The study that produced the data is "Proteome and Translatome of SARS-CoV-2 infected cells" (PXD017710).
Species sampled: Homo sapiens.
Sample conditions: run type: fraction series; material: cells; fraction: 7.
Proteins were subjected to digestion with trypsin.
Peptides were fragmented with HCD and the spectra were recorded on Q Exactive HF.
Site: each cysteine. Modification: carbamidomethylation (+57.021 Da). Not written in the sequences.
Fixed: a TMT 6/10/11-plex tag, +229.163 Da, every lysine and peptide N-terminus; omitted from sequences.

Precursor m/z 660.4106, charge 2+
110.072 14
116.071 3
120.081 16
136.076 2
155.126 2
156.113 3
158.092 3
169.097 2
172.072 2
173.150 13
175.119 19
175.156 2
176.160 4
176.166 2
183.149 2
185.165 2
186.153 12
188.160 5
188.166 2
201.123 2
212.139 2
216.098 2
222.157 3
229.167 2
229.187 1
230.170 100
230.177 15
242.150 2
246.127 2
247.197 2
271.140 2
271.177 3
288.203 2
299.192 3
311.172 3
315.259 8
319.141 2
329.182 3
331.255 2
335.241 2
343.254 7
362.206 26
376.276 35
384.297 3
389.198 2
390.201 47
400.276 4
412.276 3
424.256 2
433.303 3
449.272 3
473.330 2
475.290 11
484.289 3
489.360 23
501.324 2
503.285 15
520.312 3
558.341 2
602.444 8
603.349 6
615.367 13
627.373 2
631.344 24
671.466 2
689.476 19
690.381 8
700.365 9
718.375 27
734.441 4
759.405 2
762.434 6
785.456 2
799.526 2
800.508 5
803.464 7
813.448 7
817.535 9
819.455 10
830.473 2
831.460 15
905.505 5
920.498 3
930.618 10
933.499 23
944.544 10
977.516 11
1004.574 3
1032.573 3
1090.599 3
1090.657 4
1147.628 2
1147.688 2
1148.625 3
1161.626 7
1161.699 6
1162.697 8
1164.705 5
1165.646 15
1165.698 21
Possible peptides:
1. CIQSILK (99%)
PTMs: only the fixed ones | Formula: C53[13C]8H108N12[15N]2O15S | Explained intensity: 54% | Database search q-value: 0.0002 | From protein: Nuclear pore complex protein Nup88 (NUP88, Q99567) | Measured neutral mass: 1318.807 Da | Order not shown by the fragments: none
Fragment annotation: 230.170 = tag ion; 311.172 = internal IQS-H2O; 329.182 = internal IQS; 362.206 = a1; 376.276 = y1; 390.201 = b1; 475.290 = a2; 489.360 = y2; 503.285 = b2; 602.444 = y3; 603.349 = a3; 631.344 = b3; 671.466 = y4-H2O; 689.476 = y4; 690.381 = a4; 700.365 = b4-H2O; 718.375 = b4; 799.526 = y5-H2O; 800.508 = y5-NH3; 803.464 = a5; 813.448 = b5-H2O; 817.535 = y5; 831.460 = b5; 930.618 = y6; 944.544 = b6